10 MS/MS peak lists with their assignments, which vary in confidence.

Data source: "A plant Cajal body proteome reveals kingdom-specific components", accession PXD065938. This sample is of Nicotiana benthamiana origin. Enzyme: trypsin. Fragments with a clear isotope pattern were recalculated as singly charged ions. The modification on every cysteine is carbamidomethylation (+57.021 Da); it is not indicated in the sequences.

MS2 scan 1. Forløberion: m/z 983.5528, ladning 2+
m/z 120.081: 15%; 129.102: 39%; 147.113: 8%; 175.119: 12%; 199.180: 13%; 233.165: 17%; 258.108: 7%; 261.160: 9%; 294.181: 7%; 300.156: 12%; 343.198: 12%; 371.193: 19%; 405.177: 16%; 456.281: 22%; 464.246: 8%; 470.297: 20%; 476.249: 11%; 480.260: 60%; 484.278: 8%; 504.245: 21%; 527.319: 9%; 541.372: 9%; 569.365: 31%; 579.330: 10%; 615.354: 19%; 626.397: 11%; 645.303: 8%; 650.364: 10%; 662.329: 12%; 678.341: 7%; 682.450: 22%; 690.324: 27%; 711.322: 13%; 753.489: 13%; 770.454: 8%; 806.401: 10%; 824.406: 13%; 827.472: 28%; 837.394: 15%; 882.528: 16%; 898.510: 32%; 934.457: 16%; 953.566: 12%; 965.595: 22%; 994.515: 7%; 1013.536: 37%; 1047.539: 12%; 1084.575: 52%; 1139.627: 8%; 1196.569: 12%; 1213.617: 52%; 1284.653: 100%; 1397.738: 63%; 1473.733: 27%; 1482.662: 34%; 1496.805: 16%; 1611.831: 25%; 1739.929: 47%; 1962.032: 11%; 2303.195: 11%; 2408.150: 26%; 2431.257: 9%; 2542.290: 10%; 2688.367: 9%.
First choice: LIKDVIAEADAGGSPALVAR [almost certain, 99%]
Formula: C86H148N24O28
Assigned peaks: 175.119: y(1); 626.397: y(6); 770.454: y(8); 827.472: y(9); 898.510: y(10); 1013.536: y(11); 1084.575: y(12); 1213.617: y(13); 1284.653: y(14); 1397.738: y(15); 1496.805: y(16); 1611.831: y(17); 1739.929: y(18); 470.297: b(4); 569.365: b(5); 682.450: b(6); 753.489: b(7); 882.528: b(8); 953.566: b(9); 1139.627: b(11); 199.180: a(2); 541.372: a(5); 258.108: internal ADA; 343.198: internal KDV; 456.281: internal IKDV

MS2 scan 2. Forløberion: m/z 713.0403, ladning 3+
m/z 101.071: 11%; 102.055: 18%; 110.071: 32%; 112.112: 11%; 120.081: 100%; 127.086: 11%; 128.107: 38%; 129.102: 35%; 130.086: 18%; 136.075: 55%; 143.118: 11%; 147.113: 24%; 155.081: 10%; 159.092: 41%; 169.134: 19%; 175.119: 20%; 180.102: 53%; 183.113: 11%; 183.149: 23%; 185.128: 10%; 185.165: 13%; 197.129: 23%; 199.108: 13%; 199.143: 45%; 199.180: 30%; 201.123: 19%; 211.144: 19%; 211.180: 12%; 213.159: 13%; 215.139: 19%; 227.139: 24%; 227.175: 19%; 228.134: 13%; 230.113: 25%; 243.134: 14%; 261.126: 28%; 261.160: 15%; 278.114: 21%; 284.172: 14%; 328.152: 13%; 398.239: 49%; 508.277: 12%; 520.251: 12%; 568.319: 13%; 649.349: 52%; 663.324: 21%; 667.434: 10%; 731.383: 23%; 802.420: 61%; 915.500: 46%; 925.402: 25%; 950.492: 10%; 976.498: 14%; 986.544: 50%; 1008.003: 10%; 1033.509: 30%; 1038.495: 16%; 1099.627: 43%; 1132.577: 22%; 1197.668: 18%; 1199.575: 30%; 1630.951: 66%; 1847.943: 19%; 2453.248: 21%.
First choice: LM(+15.99)YTNSGAAILALAYNAVHK [almost certain, 99%]
Formula: C96H153N25O28S
Assigned peaks: 147.113: y(1); 284.172: y(2); 568.319: y(5); 731.383: y(6); 802.420: y(7); 915.500: y(8); 986.544: y(9); 1099.627: y(10); 261.126: b(2); 925.402: b(9); 1038.495: b(10); 129.102: y(1)-H2O; 130.086: y(1)-NH3; 197.129: b(2)-CH4SO; 110.071: Imm-H; 136.075: Imm-Y

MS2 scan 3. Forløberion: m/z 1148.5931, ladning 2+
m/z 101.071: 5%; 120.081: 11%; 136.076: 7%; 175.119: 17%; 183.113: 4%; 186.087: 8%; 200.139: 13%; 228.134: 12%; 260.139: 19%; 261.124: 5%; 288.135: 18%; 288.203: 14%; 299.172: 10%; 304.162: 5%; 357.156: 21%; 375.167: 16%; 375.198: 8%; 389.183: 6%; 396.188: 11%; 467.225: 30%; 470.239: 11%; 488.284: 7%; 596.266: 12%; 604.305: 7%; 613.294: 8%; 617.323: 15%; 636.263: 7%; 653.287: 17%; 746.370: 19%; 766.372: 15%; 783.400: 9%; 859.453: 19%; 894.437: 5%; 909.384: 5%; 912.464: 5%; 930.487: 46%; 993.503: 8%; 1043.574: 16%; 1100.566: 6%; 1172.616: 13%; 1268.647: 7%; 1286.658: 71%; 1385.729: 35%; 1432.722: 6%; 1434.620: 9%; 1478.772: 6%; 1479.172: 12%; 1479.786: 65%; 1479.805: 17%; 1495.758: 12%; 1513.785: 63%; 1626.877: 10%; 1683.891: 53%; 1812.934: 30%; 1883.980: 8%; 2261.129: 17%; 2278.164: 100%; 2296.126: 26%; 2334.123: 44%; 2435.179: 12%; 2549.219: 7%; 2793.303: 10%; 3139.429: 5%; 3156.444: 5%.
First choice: QVANAEGLQVNEIALEELAER [almost certain, 99%]
Formula: C97H162N28O36
Assigned peaks: 175.119: y(1); 304.162: y(2); 375.198: y(3); 488.284: y(4); 617.323: y(5); 746.370: y(6); 859.453: y(7); 930.487: y(8); 1043.574: y(9); 1172.616: y(10); 1286.658: y(11); 1385.729: y(12); 1513.785: y(13); 1626.877: y(14); 1683.891: y(15); 1812.934: y(16); 1883.980: y(17); 228.134: b(2); 299.172: b(3); 613.294: b(6); 783.400: b(8); 1268.647: y(11)-H2O; 396.188: b(4)-NH3; 467.225: b(5)-NH3; 596.266: b(6)-NH3; 653.287: b(7)-NH3; 766.372: b(8)-NH3; 894.437: b(9)-NH3; 993.503: b(10)-NH3; 101.071: a(1); 200.139: a(2); 186.087: internal AN

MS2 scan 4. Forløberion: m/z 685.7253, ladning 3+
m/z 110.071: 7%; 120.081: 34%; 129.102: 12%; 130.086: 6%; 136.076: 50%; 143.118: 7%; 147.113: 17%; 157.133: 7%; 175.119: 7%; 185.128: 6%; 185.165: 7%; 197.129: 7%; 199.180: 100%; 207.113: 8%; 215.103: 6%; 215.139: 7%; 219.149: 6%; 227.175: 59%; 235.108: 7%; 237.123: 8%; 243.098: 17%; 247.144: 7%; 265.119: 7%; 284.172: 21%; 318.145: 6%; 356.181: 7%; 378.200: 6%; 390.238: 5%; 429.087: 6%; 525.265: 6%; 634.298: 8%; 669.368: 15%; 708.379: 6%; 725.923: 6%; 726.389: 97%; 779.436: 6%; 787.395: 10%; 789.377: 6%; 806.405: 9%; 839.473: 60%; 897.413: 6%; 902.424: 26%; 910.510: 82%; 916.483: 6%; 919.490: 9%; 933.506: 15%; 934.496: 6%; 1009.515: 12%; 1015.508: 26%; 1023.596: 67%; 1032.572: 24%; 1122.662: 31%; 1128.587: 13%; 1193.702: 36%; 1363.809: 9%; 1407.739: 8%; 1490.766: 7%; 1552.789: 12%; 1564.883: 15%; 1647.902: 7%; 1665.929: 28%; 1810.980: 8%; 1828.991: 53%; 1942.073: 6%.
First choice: LLYTNSGLAVLALGSNAIHK [almost certain, 99%]
Formula: C93H155N25O27
Assigned peaks: 147.113: y(1); 284.172: y(2); 669.368: y(6); 726.389: y(7); 839.473: y(8); 910.510: y(9); 1023.596: y(10); 1122.662: y(11); 1193.702: y(12); 1363.809: y(14); 725.923: y(15) 2+; 1564.883: y(16); 1665.929: y(17); 1828.991: y(18); 1942.073: y(19); 227.175: b(2); 390.238: b(3); 933.506: b(9); 1032.572: b(10); 129.102: y(1)-H2O; 130.086: y(1)-NH3; 708.379: y(7)-H2O; 1810.980: y(18)-H2O; 916.483: b(9)-NH3; 199.180: a(2); 157.133: internal LA-CO; 185.128: internal LA; 237.123: internal YT-CO; 265.119: internal YT; 378.200: internal LYT; 110.071: Imm-H; 136.076: Imm-Y

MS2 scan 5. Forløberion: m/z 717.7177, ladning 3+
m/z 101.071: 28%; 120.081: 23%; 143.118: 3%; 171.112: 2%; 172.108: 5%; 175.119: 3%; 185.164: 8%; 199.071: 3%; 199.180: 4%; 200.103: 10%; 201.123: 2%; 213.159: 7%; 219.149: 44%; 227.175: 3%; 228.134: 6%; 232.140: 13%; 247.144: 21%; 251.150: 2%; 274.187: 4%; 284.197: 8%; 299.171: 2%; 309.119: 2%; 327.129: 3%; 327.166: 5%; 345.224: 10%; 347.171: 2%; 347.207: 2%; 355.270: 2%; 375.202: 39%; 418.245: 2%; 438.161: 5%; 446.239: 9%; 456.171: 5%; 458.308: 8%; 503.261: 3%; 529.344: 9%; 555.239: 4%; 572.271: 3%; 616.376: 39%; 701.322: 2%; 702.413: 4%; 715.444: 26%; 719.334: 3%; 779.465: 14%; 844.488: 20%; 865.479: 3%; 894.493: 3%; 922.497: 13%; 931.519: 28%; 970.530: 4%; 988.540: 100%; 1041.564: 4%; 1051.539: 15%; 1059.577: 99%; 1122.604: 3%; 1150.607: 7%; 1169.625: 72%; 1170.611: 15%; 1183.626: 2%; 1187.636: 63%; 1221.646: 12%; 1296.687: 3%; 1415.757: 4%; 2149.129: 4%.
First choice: IIAGTAANM(+15.99)GIDIDPPVLEPK [about even, 60%] / DTKFQVVDADIAYNIIIGR [less likely, 5%]
Assigned peaks (first sequence): 779.465: y(7); 894.493: y(8); 1122.604: y(10); 227.175: b(2); 199.180: a(2)

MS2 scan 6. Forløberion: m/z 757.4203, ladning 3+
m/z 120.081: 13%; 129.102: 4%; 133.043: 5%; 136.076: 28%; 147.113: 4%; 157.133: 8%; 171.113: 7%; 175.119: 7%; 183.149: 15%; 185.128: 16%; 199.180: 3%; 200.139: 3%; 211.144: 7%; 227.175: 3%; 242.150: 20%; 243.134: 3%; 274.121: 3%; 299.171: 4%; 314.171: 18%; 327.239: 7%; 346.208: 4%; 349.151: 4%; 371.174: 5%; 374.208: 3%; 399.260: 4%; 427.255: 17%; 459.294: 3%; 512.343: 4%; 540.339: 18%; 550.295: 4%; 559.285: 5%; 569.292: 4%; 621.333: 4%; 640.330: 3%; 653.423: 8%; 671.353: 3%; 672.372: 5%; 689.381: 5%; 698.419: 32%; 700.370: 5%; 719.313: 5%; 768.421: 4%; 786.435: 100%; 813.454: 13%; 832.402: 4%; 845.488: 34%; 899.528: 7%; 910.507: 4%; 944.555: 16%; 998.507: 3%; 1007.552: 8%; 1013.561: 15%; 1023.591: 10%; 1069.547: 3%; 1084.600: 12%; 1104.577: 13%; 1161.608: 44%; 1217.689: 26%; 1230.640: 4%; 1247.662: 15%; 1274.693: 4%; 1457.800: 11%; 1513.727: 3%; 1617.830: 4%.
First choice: IAELIICPIYANLPTELQAK [almost certain, 99%]
Formula: C104H172N24O30S
Assigned peaks: 147.113: y(1); 346.208: y(3); 459.294: y(4); 689.381: y(6); 786.435: y(7); 1013.561: y(9); 1084.600: y(10); 1247.662: y(11); 1457.800: y(13); 1617.830: y(14); 185.128: b(2); 314.171: b(3); 427.255: b(4); 540.339: b(5); 653.423: b(6); 813.454: b(7); 910.507: b(8); 1023.591: b(9); 129.102: y(1)-H2O; 200.139: y(2)-H2O; 768.421: y(7)-H2O; 1230.640: y(11)-NH3; 157.133: a(2); 399.260: a(4); 512.343: a(5); 183.149: internal PI-CO; 199.180: internal LI-CO; 211.144: internal PI; 227.175: internal LI; 242.150: internal LQ; 243.134: internal EL; 274.121: internal IC; 299.171: internal ANL; 349.151: internal YAN; 371.174: internal ICP; 374.208: internal PIY; 559.285: internal PIYAN; 569.292: internal PTELQ; 640.330: internal PTELQA; 672.372: internal PIYANL; 133.043: Imm-C(cam); 136.076: Imm-Y

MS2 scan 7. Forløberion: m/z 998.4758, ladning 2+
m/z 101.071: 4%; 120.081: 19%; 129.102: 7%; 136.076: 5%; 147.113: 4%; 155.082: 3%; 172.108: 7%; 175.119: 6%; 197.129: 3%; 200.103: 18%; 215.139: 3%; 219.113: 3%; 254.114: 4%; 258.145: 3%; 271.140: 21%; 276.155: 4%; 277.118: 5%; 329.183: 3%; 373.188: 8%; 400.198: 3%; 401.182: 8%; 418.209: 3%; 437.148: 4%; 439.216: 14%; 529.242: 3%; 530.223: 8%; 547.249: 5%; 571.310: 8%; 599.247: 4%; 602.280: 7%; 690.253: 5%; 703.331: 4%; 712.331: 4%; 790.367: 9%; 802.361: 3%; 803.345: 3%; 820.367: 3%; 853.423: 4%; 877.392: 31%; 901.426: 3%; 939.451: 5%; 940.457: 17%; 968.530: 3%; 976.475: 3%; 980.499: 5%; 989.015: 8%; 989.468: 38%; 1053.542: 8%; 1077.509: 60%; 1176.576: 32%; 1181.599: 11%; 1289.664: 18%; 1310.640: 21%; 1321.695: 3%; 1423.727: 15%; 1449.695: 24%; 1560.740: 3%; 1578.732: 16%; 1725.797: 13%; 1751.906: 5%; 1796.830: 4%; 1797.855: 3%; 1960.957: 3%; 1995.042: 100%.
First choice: QAAFECLVSISSTYYEK [almost certain, 99%]
Formula: C89H134N20O30S
Assigned peaks: 147.113: y(1); 276.155: y(2); 439.216: y(3); 602.280: y(4); 703.331: y(5); 790.367: y(6); 877.392: y(7); 1077.509: y(9); 1176.576: y(10); 1289.664: y(11); 1449.695: y(12); 1578.732: y(13); 1725.797: y(14); 1796.830: y(15); 200.103: b(2); 271.140: b(3); 418.209: b(4); 547.249: b(5); 820.367: b(7); 129.102: y(1)-H2O; 258.145: y(2)-H2O; 1560.740: y(13)-H2O; 254.114: b(3)-NH3; 400.198: b(4)-H2O; 401.182: b(4)-NH3; 529.242: b(5)-H2O; 530.223: b(5)-NH3; 690.253: b(6)-NH3; 802.361: b(7)-H2O; 803.345: b(7)-NH3; 901.426: b(8)-H2O; 101.071: a(1); 172.108: a(2); 989.468: precursor-H2O 2+; 219.113: internal AF; 277.118: internal FE; 373.188: internal CLV; 437.148: internal FEC; 120.081: Imm-F; 136.076: Imm-Y

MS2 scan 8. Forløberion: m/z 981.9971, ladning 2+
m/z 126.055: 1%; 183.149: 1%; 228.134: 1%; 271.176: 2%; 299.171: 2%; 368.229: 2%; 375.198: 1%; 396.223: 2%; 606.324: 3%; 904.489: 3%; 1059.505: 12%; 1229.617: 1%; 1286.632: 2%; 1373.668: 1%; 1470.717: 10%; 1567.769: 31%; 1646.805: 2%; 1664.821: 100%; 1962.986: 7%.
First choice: IGGAPPPSGGLPGTLNSDEAR [highly likely, 90%]
Formula: C83H135N25O30
Assigned peaks: 375.198: y(3); 1059.505: y(10); 1229.617: y(12); 1286.632: y(13); 1373.668: y(14); 1470.717: y(15); 1567.769: y(16); 1664.821: y(17); 228.134: b(3); 299.171: b(4); 396.223: b(5); 904.489: b(11); 1646.805: y(17)-H2O; 271.176: a(4); 368.229: a(5); 1962.986: precursor

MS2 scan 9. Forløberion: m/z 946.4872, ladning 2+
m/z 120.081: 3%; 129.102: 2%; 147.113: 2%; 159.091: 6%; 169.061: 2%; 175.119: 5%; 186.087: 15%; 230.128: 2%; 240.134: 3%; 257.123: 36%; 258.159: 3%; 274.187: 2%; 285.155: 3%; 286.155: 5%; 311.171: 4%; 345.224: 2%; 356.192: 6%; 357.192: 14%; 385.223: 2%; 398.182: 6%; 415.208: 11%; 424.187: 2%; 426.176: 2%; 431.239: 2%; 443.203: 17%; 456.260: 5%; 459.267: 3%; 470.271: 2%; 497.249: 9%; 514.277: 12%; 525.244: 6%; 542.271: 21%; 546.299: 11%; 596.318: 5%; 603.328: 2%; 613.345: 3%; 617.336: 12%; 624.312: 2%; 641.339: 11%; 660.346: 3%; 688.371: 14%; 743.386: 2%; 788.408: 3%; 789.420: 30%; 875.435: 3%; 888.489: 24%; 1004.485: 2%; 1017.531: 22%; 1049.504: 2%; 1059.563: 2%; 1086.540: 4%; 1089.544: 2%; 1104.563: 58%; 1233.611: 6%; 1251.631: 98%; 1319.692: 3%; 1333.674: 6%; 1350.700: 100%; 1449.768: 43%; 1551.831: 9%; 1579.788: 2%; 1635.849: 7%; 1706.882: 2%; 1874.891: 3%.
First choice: GQAWVVFSEVTAASNAVR [almost certain, 99%]
Formula: C84H130N24O26
Assigned peaks: 175.119: y(1); 274.187: y(2); 345.224: y(3); 459.267: y(4); 546.299: y(5); 617.336: y(6); 688.371: y(7); 789.420: y(8); 888.489: y(9); 1017.531: y(10); 1104.563: y(11); 1251.631: y(12); 1350.700: y(13); 1449.768: y(14); 1635.849: y(15); 1706.882: y(16); 186.087: b(2); 257.123: b(3); 443.203: b(4); 542.271: b(5); 641.339: b(6); 788.408: b(7); 875.435: b(8); 1004.485: b(9); 1233.611: y(12)-H2O; 1333.674: y(13)-NH3; 169.061: b(2)-NH3; 426.176: b(4)-NH3; 525.244: b(5)-NH3; 624.312: b(6)-NH3; 415.208: a(4); 514.277: a(5); 613.345: a(6); 258.159: internal WV-CO; 285.155: internal NAV; 286.155: internal WV; 357.192: internal AWV; 385.223: internal WVV; 456.260: internal AWVV; 120.081: Imm-F; 159.091: Imm-W

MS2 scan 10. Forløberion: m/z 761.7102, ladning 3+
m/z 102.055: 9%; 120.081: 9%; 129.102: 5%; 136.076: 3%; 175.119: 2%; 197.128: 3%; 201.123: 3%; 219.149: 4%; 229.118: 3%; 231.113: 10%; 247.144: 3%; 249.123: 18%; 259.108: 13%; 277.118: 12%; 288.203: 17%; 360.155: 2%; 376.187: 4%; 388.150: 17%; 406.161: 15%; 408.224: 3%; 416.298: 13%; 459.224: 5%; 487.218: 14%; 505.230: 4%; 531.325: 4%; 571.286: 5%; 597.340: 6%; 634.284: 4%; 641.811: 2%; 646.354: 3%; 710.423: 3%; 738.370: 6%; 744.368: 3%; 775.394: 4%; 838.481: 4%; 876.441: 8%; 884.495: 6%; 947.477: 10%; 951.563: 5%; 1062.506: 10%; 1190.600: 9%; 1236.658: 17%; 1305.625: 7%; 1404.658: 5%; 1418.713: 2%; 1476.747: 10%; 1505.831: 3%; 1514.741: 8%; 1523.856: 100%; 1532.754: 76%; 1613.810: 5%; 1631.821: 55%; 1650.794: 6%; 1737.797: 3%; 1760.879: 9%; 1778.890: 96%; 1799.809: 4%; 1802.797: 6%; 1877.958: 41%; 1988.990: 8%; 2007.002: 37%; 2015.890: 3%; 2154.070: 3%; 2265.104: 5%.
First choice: EFEVFVGGLDKDATEDDLRK [almost certain, 99%]
Formula: C100H155N25O36
Assigned peaks: 416.298: y(3); 531.325: y(4); 646.354: y(5); 775.394: y(6); 876.441: y(7); 947.477: y(8); 1062.506: y(9); 1190.600: y(10); 1305.625: y(11); 1418.713: y(12); 738.370: y(13) 2+; 1532.754: y(14); 1631.821: y(15); 1778.890: y(16); 1877.958: y(17); 2007.002: y(18); 2154.070: y(19); 277.118: b(2); 406.161: b(3); 505.230: b(4); 129.102: y(1)-H2O; 1514.741: y(14)-H2O; 1613.810: y(15)-H2O; 1760.879: y(16)-H2O; 1988.990: y(18)-H2O; 259.108: b(2)-H2O; 388.150: b(3)-H2O; 487.218: b(4)-H2O; 634.284: b(5)-H2O; 102.055: a(1); 249.123: a(2); 201.123: internal EV-CO; 219.149: internal VF-CO; 229.118: internal EV; 247.144: internal VF; 376.187: internal FEV; 120.081: Imm-F